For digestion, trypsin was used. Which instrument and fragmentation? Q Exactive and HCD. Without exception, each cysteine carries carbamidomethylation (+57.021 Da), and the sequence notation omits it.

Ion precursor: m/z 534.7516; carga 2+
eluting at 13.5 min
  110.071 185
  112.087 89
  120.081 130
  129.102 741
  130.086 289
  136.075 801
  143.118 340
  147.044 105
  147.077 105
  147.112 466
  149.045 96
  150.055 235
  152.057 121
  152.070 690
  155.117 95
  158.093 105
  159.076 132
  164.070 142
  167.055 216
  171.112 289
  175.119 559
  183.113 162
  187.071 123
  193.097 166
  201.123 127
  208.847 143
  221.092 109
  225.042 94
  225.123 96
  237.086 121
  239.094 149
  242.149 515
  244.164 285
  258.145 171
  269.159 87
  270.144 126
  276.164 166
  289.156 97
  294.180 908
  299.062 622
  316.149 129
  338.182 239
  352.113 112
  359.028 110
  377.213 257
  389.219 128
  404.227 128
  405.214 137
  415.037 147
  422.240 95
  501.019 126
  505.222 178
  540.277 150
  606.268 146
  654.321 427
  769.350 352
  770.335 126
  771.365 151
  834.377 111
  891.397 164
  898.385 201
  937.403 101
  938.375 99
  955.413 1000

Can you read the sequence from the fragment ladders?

The 2+ precursor at m/z 534.7516 corresponds to a neutral mass of 1067.489 Da.

y series, C-terminal end first, starting from the mass of water plus a proton (19.018):
y1 175.119: +156.101 = R
y2 276.164: +101.045 = T
y3 377.213: +101.049 = T
y4 540.277: +163.064 = Y
y5 654.321: +114.044 = N
y6 769.350: +115.029 = D
y7 898.385: +129.035 = E
y8 955.413: +57.028 = G
Delta (MH+ - last y): 113.08 = L/I

The peptide comes out as IGEDNYTTR, calculated mass 1067.488 Da. The steps do not tell L from I, so the letters chosen there are not shown by the ladders.

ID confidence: 99%
Fragment assignments: y1 at 175.119, y2 at 276.164, y3 at 377.213, y4 at 540.277, y5 at 654.321, y6 at 769.350, y7 at 898.385, y8 at 955.413, b2 at 171.112, y1-NH3 at 158.093, y8-H2O at 937.403, y8-NH3 at 938.375, a2 at 143.118, R-NH3 immonium at 112.087, Y immonium at 136.075